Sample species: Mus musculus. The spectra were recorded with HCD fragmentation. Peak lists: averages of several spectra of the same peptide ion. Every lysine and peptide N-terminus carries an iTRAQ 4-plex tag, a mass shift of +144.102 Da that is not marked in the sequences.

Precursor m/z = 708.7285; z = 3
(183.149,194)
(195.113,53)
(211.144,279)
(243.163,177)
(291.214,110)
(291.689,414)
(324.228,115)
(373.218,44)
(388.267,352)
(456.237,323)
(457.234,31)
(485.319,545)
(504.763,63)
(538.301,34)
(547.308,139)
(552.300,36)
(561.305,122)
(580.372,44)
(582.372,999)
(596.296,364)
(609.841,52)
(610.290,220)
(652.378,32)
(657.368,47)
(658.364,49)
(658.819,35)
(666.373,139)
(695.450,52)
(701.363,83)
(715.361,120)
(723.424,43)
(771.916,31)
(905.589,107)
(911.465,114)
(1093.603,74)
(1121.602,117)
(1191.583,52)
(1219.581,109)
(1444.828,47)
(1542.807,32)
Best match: LDERPSS(ph)PIPLLPPPK
Confidence: 80%
Alternatives: LDERPS(ph)SPIPLLPPPK, 15%
The site of the modification is ambiguous.
Protein match: Histone-lysine N-methyltransferase SETD1A (Setd1a, E9PYH6) | Location: 1154-1169 | Species: Mus musculus
Fragment ions for the first candidate: 291.214 y1, 388.267 y2, 485.319 y3, 243.163 y3++, 582.372 y4, 291.689 y4++, 695.450 y5, 905.589 y7, 373.218 b2, 658.364 b4, 1219.581 b9, 610.290 b9++, 658.819 b10++, 715.361 b11++, 1542.807 b12, 911.465 b7-H3PO4, 456.237 b7-H3PO4++, 504.763 b8-H3PO4++, 1121.602 b9-H3PO4, 561.305 b9-H3PO4++, 666.373 b11-H3PO4++, 1444.828 b12-H3PO4, 1191.583 a9, 183.149 internal-PI-CO, 195.113 internal-PP, 211.144 internal-PI, 324.228 internal-IPL